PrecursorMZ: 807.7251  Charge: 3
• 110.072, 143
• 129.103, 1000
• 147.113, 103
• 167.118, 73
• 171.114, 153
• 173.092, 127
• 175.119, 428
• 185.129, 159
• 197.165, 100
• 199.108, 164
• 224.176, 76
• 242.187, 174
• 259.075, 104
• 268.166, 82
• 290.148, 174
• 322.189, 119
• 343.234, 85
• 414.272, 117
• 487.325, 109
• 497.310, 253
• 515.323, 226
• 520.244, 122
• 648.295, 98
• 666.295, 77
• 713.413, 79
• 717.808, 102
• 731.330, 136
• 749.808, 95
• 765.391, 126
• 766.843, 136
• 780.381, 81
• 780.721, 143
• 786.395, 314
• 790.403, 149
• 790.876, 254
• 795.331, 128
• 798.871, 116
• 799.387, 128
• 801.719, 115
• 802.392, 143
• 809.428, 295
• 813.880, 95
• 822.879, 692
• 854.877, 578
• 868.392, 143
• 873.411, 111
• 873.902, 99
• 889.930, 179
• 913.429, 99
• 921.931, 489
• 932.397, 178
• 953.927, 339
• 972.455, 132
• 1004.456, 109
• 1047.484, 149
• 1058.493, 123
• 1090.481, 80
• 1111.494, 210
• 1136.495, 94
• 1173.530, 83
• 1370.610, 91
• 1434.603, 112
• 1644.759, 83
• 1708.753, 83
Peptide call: KLTATPTPLGGM(+15.99)TGFHM(+15.99)QTEDR 0.99
Formula: C102H165N29O35S2
Calculated mass: 2420.1464 Da
Mass error: +2.9 ppm
Explained intensity: 56%
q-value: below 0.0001
Observed mass: 2420.153 Da
Order not fixed by the main ion series: K1-L2, P6-T7, P8-L9, G10-T13, G14-F15, T19-E20
Peak labels:
822.879	y15-CH4SO 2+
854.877	y15 2+
921.931	y17-CH4SO 2+
175.119	y1
953.927	y17 2+
786.395	precursor-CH4SO 3+
497.310	b5-H2O
515.323	b5
932.397	y7
242.187	b2
290.148	y2
110.072	immonium H
868.392	y7-CH4SO
731.330	y6-CH4SO
972.455	y18-CH4SO 2+
795.331	y6
1058.493	y20-CH4SO 2+
520.244	y4
414.272	b4
801.719	precursor-H2O 3+
1434.603	y13-CH4SO
1004.456	y18 2+
487.325	a5
717.808	y13-CH4SO 2+
648.295	y5
749.808	y13 2+
1136.495	y9
343.234	b3
1708.753	y15
1173.530	y10-CH4SO
268.166	int. PLG
1090.481	y20 2+
713.413	b7
224.176	b2-H2O

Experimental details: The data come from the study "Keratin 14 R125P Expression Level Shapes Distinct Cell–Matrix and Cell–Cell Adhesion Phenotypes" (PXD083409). Source organism: Homo sapiens. The sample: material: integrin adhesion complexes from keratinocytes; time: 72 h culture; extract: DTBP-crosslinked integrin adhesion complex isolation, in-gel trypsin digestion. enzyme=trypsin. Instrument: Q Exactive HF.